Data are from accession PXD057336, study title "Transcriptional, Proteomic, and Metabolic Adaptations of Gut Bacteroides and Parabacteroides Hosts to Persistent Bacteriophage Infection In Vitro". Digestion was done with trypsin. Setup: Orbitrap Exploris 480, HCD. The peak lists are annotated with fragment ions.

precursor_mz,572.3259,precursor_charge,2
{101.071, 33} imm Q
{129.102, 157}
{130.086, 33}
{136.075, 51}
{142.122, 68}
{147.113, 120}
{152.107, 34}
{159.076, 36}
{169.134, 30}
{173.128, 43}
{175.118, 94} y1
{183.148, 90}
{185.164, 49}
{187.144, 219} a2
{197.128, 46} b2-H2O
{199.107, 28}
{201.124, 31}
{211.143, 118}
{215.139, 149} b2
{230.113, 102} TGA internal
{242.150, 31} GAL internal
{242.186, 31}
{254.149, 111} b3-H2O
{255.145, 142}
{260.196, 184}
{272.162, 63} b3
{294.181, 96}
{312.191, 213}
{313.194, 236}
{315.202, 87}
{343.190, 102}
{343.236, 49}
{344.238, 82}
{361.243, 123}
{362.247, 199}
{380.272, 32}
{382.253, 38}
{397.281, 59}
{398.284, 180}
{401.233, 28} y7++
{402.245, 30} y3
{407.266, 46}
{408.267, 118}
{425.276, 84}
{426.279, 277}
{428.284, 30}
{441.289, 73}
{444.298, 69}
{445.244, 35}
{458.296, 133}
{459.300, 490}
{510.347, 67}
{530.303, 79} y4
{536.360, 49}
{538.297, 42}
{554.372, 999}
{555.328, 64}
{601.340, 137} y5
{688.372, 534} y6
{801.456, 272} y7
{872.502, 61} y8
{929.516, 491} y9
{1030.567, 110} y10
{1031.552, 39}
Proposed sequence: LTGALSAQNIR [99%]
Precursor mass error: -3.1 ppm
Order taken from the database: N9-I10